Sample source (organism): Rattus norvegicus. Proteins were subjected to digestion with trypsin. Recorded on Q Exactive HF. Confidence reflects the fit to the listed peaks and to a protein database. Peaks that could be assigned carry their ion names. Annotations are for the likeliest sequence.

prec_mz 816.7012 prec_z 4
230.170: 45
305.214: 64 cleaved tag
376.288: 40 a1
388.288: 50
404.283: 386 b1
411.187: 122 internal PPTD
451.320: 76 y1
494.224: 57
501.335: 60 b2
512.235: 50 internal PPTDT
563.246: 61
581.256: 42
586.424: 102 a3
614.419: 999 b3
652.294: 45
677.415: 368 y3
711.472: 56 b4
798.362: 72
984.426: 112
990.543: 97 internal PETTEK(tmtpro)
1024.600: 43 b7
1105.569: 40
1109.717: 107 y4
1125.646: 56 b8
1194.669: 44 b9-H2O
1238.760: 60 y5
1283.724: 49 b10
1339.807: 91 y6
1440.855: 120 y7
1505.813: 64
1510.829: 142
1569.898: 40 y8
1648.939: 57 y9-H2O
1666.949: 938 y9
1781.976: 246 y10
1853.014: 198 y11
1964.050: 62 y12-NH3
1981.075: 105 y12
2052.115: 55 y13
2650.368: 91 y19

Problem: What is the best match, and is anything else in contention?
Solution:
- (tmtpro)-VPLPPTDTSAQADPETTEK(tmtpro)PEK(tmtpro) (confidence 0.99)

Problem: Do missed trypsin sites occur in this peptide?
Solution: None were missed.

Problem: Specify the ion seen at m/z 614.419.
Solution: m/z 614.419 is b3: the first 3 residues (VPL), charge 1+.